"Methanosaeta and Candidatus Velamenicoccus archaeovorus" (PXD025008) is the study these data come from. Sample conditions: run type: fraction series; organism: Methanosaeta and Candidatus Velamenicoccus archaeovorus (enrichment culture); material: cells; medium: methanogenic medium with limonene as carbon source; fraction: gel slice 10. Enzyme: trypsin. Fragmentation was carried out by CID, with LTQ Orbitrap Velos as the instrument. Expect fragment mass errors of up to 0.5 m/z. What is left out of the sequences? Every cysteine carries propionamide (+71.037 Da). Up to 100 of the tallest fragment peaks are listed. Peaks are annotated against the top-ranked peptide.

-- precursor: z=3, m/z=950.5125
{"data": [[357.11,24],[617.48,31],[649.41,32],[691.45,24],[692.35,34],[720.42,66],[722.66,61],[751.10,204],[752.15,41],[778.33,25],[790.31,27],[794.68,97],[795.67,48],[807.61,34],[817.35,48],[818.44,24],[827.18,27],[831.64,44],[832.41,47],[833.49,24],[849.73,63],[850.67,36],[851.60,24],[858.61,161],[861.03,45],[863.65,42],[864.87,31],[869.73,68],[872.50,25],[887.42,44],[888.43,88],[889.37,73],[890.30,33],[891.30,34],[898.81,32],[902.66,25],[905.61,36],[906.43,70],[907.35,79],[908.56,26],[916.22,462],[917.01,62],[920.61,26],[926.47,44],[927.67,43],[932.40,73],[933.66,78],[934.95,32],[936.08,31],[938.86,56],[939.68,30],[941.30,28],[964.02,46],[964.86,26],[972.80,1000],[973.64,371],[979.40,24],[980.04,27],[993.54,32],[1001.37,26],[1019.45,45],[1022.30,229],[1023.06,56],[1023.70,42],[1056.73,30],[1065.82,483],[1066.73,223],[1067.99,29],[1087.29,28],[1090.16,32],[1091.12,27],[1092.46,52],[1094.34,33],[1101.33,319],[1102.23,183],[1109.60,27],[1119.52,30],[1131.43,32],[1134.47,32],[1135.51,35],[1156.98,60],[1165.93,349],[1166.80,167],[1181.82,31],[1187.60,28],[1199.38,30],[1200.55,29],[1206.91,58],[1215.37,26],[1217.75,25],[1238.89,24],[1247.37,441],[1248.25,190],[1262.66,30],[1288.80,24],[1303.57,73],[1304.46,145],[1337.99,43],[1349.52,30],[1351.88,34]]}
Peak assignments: 357.11 b3, 649.41 b5, 720.42 b6, 751.10 y13++, 794.68 y14++, 858.61 y15++, 888.43 b8-H2O, 906.43 b8, 916.22 y16++ or b17++, 972.80 y17++, 1022.30 y18++, 1065.82 y19++, 1101.33 y20++, 1134.47 b10, 1165.93 y21++, 1247.37 y22++, 1262.66 b11
Best match: GWLYEASVIDQSGPILTEVVKELFR
Estimated confidence: good
Formula: C132H205N31O39; Theoretical neutral mass: 2848.5011 Da; Precursor mass error: +5.1 ppm; Intensity explained: 49%; Backbone bonds with an ion: 9 of 24; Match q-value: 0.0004; Precursor neutral mass: 2848.516 Da; Order not shown by the fragments: G1-L3, I9-D10, G13-R25